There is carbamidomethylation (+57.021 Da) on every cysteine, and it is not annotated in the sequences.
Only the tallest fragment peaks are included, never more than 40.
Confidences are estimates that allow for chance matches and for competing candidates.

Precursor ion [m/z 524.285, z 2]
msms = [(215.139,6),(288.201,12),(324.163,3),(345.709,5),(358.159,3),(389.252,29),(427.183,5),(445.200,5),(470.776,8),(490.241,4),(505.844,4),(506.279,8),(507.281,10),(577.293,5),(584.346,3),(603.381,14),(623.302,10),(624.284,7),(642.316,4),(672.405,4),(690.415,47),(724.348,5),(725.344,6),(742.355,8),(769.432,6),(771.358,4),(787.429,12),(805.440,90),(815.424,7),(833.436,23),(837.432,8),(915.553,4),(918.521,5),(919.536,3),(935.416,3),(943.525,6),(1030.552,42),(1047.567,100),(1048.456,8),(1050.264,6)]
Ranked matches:
- ELDSK(hib)TIR: 90%
Modified residues: hydroxyisobutyrylation on K5 | Formula: C44H78N12O17 | Calculated mass: 1046.5608 Da | Explained intensity: 63% | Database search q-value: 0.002 | Protein match: Double-strand-break repair protein rad21 homolog (Rad21, Q61550) | Organism: Mus musculus | Residues the ladder does not order: I7-R8
Assignments: [(1047.567, "precursor+"), (805.440, "y6+"), (690.415, "y5+"), (389.252, "y3+"), (603.381, "y4+"), (288.201, "y2+"), (787.429, "y6-H2O+"), (742.355, "b6-H2O+"), (215.139, "a2+"), (427.183, "b4-H2O+"), (345.709, "y5++"), (445.200, "b4+"), (918.521, "y7+"), (672.405, "y5-H2O+"), (358.159, "b3+")]

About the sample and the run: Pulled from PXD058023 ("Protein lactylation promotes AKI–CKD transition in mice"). The sample was sourced from Mus musculus. Conditions of this sample: material: kidney. Digestion: trypsin. Instrument of acquisition: timsTOF Pro. Charge deconvolution was applied to those fragments whose charge was readable.